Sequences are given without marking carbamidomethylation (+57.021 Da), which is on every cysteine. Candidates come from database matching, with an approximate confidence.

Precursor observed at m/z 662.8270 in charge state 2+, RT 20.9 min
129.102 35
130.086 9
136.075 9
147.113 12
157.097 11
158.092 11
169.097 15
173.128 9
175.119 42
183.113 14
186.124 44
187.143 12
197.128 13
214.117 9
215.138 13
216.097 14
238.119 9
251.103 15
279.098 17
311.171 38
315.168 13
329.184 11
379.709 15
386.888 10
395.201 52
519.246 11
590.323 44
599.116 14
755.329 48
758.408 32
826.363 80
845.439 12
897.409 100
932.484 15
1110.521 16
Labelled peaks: y1 +R = 175.12, y3 +GY = 395.20, y7 = 755.33, y8 +A = 826.36, y9 +A = 897.41, y11 +NV = 1110.52, b2 +LT = 215.14, b3 +N = 329.18, b8 = 758.41, y1-17 = 158.09, b2-18 = 197.13, b3-18 = 311.17, a2 = 187.14, internal NV-28 = 186.12, internal NV = 214.12, internal TN = 216.10, internal TNV = 315.17, Imm-Y = 136.08
Best candidate: LTNVAATSGDGYR
Assignment confidence: confident
PTMs: none | Elemental formula: C55H89N17O21 | Calculated monoisotopic mass: 1323.6419 Da | Error: -1.8 ppm | Share of listed intensity explained: 68% | Backbone bonds with an ion: 8 of 12 | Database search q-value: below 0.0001 | Neutral mass: 1323.639 Da

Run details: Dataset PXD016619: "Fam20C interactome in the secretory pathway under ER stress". Sampled organism(s): Homo sapiens. Conditions of this sample: strain: HepG2; material: cells; genotype: FLAG-tagged Fam20C overexpression; extract: anti-FLAG immunoprecipitation, in-gel digest. Digestion was done with trypsin. The spectra come from Q Exactive, and fragmentation was by HCD.